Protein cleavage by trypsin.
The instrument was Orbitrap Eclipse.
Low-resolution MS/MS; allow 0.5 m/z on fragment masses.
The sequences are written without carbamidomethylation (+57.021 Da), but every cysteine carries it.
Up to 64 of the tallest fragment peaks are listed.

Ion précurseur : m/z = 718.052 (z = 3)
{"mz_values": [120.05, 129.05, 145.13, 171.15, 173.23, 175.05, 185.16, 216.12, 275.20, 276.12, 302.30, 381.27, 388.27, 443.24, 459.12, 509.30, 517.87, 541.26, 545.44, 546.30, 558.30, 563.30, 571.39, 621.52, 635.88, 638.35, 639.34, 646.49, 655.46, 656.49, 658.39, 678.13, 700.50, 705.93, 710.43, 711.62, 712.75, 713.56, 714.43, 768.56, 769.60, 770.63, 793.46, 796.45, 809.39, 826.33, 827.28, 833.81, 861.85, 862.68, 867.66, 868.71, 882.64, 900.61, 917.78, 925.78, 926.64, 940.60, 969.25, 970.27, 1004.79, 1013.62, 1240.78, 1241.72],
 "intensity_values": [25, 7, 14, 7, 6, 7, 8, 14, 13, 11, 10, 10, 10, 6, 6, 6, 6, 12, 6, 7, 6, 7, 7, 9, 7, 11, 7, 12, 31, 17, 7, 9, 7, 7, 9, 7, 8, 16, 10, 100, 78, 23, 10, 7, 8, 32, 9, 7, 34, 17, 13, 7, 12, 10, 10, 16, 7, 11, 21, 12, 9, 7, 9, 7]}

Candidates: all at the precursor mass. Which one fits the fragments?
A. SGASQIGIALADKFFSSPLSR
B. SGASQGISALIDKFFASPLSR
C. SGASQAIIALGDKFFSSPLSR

Option: C; peptide: SGASQAIIALGDKFFSSPLSR.

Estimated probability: 99%
Marked peaks:
120.05: immonium F
145.13: b2
175.05: y1
216.12: b3
275.20: a4
646.49: y6
700.50: a8
710.43: b8-18
793.46: y7
826.33: y15^2
861.85: y16^2
925.78: y17^2
940.60: y8
969.25: y18^2
1004.79: y19^2
1240.78: y11
1241.72: y11+i